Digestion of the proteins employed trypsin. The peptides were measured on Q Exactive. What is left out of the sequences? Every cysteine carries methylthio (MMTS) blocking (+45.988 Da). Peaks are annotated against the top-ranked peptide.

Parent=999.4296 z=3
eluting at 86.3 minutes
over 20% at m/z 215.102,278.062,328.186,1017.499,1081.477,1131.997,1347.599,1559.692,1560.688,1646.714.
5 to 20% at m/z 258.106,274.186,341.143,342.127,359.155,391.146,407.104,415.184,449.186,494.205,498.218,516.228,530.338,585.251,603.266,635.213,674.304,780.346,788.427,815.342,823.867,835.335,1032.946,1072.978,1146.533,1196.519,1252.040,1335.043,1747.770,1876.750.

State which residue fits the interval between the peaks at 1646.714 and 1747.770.
The gap is 101.056, which matches threonine (T), residue mass 101.048.

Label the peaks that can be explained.
215.102: b2
258.106: internal QE
274.186: y2
278.062: internal CQ
328.186: b3
341.143: internal QET-H2O
359.155: internal QET
391.146: internal LCQ
407.104: internal CQE
415.184: internal ETPS
516.228: internal PSTET
530.338: y4
674.304: y12^2
780.346: y14^2
788.427: y6
815.342: y15-NH3^2
823.867: y15^2
835.335: b7
1017.499: y9
1032.946: y19^2
1081.477: y20^2
1131.997: y21^2
1146.533: y10
1196.519: y22^2
1252.040: y23-NH3^2
1335.043: y24^2
1347.599: y12
1559.692: y14
1560.688: y14 M+1
1646.714: y15
1747.770: y16

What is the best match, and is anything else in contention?
* VDLCQETPSTETSPDSNEGGDEEQKVR, probability 0.99

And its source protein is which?
GTP-binding protein YPT52 (YPT52, P36018), residues 127 to 153.

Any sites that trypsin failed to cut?
1, namely after K25.

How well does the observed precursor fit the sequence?
The deviation from the calculated m/z of 999.4292 is +0.4 ppm.